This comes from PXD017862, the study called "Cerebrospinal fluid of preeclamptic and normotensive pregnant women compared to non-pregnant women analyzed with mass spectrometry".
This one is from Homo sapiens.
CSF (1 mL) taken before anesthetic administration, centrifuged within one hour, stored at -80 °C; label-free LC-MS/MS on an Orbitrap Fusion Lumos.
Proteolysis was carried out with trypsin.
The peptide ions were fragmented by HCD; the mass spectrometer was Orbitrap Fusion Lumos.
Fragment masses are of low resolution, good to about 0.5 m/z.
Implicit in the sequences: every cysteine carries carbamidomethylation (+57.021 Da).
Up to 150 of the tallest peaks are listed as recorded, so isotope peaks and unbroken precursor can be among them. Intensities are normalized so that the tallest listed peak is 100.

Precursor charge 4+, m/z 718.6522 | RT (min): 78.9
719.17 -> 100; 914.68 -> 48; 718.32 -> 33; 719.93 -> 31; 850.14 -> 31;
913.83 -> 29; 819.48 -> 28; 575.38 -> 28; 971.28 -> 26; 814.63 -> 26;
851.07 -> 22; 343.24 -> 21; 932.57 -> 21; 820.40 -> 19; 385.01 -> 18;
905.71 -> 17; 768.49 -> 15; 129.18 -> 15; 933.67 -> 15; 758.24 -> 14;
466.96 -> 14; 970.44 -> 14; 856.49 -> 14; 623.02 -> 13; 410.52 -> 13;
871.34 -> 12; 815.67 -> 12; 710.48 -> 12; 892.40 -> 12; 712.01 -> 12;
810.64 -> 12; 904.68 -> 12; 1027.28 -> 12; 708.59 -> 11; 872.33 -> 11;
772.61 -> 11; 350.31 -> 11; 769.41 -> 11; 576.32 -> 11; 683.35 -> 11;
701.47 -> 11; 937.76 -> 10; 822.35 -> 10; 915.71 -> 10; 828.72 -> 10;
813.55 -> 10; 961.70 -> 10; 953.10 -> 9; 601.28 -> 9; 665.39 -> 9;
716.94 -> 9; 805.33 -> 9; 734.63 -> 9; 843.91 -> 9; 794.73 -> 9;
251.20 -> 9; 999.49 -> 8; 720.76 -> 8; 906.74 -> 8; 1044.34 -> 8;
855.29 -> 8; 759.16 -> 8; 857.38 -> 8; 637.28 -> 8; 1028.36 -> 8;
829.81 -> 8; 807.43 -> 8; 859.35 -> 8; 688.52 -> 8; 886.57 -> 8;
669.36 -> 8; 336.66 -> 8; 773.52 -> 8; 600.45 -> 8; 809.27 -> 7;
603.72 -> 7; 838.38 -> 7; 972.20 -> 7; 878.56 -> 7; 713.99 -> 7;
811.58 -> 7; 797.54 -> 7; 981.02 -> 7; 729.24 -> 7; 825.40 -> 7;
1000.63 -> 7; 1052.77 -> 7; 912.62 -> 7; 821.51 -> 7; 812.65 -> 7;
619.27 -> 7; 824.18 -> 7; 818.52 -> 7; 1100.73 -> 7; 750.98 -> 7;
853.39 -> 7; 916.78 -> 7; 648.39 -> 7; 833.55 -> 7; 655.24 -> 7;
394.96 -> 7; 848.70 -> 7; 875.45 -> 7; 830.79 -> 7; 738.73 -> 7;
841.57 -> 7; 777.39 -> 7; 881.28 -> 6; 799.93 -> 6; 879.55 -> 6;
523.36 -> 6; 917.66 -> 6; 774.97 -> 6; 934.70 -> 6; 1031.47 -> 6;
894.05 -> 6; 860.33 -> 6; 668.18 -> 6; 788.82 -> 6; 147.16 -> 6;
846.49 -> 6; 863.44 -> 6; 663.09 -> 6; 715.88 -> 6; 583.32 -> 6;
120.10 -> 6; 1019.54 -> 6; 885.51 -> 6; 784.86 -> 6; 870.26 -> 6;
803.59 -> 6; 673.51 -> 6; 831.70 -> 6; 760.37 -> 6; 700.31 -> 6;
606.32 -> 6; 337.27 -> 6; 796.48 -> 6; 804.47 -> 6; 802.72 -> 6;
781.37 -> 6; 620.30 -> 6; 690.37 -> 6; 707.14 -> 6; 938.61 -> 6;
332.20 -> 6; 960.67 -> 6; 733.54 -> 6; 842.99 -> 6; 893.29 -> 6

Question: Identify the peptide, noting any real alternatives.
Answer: HLVPGAPFLLQALVREMSGSPASGIPVK
Match probability: 0.99
Other contenders: none found

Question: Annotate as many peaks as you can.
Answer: y(1) 147.16 | y(3) 343.24 | y(6) 600.45 | y(8) 768.49 | y(8)++ 385.01 | y(10) 912.62 | y(11) 999.49 | y(14)++ 708.59 | y(16)++ 814.63 | y(17)++ 850.14 | y(18)++ 913.83 | y(20)++ 1027.28 | y(21)++ 1100.73 | b(2) 251.20 | b(3) 350.31 | b(6) 575.38 | b(8) 819.48 | b(9) 932.57 | b(20)++ 1052.77 | y(1)-H2O 129.18 | b(3)-H2O 332.20 | y(15)++ or b(22)+++ 758.24 | immonium F 120.10 | b(6) iso1 576.32 | b(8) iso1 820.40 | b(9) iso1 933.67

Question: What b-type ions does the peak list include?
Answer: b2, b3, b6, b8, b9 and b20.

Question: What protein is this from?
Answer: Complement C4-A (C4A, P0C0L4), residues 377 to 404; it is shared, with other genes numbering 1.